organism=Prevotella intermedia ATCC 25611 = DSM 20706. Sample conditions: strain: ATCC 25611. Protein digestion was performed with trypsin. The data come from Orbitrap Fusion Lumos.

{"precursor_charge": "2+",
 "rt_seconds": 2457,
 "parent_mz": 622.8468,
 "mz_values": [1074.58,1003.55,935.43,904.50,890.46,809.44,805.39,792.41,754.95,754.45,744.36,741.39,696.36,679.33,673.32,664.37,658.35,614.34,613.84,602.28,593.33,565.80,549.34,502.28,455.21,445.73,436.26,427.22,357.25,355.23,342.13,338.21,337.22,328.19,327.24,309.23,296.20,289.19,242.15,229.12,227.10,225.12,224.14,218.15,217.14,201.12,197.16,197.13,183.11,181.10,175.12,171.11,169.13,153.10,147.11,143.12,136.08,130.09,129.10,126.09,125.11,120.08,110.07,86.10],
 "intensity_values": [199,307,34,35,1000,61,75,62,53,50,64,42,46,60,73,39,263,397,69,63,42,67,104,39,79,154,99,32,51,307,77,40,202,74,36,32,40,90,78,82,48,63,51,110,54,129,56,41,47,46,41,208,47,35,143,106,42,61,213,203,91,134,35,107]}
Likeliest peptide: [+42.0106]-KALPEDIFAAK
P(correct): 0.90
Elemental formula: C58H93N13O17 | Precursor mass error: -1.8 ppm | Intensity explained: 75% | Cleavages seen: 9 of 10 | Precursor neutral mass: 1243.679 Da | Stretches of unproven order: P4-E5
Explained peaks:
m/z 86.10: imm L/I
m/z 120.08: imm F
m/z 129.10: y1-H2O
m/z 130.09: y1-NH3
m/z 143.12: a1
m/z 147.11: y1
m/z 171.11: b1
m/z 201.12: y2-NH3
m/z 218.15: y2
m/z 224.14: b2-H2O
m/z 225.12: b2-NH3
m/z 227.10: PE internal
m/z 229.12: DI internal
m/z 242.15: b2
m/z 289.19: y3
m/z 327.24: a3
m/z 337.22: b3-H2O
m/z 338.21: b3-NH3
m/z 342.13: PED internal
m/z 355.23: b3
m/z 436.26: y4
m/z 445.73: y8 2+
m/z 455.21: LPED internal
m/z 502.28: y9 2+
m/z 549.34: y5
m/z 602.28: PEDIF internal
m/z 613.84: precursor-H2O 2+
m/z 614.34: precursor-NH3 2+
m/z 664.37: y6
m/z 673.32: PEDIFA internal
m/z 679.33: b6-NH3
m/z 696.36: b6
m/z 792.41: b7-NH3
m/z 809.44: b7
m/z 890.46: y8
m/z 1003.55: y9
m/z 1074.58: y10